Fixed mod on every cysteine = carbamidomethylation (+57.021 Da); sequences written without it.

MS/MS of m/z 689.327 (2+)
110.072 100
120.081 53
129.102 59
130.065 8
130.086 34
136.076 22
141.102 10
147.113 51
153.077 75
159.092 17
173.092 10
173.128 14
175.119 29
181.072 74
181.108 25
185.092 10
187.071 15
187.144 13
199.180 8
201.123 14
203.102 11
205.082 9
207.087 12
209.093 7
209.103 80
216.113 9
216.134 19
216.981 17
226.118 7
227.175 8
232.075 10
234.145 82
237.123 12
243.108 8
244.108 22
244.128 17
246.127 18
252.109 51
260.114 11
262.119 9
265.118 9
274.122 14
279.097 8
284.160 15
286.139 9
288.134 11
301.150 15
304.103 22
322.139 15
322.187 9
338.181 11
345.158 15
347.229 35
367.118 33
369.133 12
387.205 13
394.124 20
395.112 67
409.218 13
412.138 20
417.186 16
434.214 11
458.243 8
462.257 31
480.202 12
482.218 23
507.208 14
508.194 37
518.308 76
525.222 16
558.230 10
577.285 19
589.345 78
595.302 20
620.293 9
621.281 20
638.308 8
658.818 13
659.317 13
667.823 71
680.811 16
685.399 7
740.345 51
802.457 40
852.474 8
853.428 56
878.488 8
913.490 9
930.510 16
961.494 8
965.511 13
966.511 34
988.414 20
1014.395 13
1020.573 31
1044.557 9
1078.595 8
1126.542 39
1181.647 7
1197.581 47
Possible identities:
  [+43.0058]-HACIIYDDLSK - 0.90
Modified residues: carbamylation on the N-terminus
Chemical formula: C59H92N16O20S
Theoretical neutral mass: 1376.6395 Da
Bonds covered: 10 of 10
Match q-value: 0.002
Protein match: ATP synthase subunit alpha (A0A0F7SX45)
Protein positions: 297-307
Protein's organism: Phaffia rhodozyma
Marked peaks: 147.113: y(1) | 234.145: y(2) | 347.229: y(3) | 462.257: y(4) | 577.285: y(5) | 740.345: y(6) | 853.428: y(7) | 966.511: y(8) | 1126.542: y(9) | 1197.581: y(10) | 181.072: b(1) | 252.109: b(2) | 412.138: b(3) | 525.222: b(4) | 638.308: b(5) | 129.102: y(1)-H2O | 130.086: y(1)-NH3 | 216.134: y(2)-H2O | 394.124: b(3)-H2O | 507.208: b(4)-H2O | 620.293: b(5)-H2O | 153.077: a(1) | 680.811: p-NH3(2+) | 345.158: internal ACI | 387.205: internal CII | 458.243: internal ACII | 110.072: imm. H | 136.076: imm. Y

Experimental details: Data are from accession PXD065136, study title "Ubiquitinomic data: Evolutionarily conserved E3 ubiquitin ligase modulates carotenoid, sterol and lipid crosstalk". Taxonomy: Phaffia rhodozyma. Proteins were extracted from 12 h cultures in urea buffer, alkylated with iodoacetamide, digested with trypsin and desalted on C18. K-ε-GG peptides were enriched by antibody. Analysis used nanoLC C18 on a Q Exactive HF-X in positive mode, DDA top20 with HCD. Sample details: strain: CBS 6938; genotype: wild type; material: cells; time: 12 h culture; extract: K-ε-GG ubiquitin remnant peptide enrichment. Digestion enzyme: trypsin. Acquisition: HCD on Q Exactive HF-X.